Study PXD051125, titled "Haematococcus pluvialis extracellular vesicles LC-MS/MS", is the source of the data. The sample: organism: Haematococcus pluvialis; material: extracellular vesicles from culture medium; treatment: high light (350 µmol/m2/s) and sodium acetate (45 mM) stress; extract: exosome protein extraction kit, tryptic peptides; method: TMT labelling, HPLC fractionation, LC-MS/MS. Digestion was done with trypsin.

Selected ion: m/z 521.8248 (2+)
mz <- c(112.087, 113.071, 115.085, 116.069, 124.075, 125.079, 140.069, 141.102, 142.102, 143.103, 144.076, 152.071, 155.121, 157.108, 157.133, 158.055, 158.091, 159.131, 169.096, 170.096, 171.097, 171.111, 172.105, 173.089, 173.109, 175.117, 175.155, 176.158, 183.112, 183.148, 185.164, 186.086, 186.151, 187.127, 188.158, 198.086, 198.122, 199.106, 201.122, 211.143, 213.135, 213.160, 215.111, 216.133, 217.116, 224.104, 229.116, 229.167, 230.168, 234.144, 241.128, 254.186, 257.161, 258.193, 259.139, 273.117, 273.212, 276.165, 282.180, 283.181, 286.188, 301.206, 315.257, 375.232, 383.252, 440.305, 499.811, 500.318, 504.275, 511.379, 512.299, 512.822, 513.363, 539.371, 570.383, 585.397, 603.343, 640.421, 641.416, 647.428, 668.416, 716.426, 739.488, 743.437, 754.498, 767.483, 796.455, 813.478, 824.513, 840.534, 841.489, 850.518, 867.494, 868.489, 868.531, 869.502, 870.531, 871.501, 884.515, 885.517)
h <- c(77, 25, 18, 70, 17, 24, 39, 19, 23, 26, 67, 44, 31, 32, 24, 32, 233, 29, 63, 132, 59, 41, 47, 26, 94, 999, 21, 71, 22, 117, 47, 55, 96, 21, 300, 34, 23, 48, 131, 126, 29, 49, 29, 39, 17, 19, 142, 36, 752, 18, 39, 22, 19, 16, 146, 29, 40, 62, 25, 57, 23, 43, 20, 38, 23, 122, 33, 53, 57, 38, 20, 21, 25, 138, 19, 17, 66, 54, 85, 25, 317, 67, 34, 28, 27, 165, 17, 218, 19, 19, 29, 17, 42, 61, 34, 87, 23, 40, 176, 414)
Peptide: (tmt)-PLVEVTR
P(correct): 50%
Runners-up: (tmt)-PIVEVTR, probability 50%
The I/L forms fit the peaks equally well.
Measured neutral mass: 1041.635 Da
Fragment ions for the first candidate:
112.087 → R-NH3 immonium
157.108 → y1-H2O
158.091 → y1-NH3
175.117 → y1
230.168 → tag ion
259.139 → y2-NH3
276.165 → y2
375.232 → y3
440.305 → b2
504.275 → y4
511.379 → a3
512.822 → prec-H2O^2+
539.371 → b3
603.343 → y5
640.421 → a4
668.416 → b4
716.426 → y6
739.488 → a5
767.483 → b5
840.534 → a6
850.518 → b6-H2O
868.531 → b6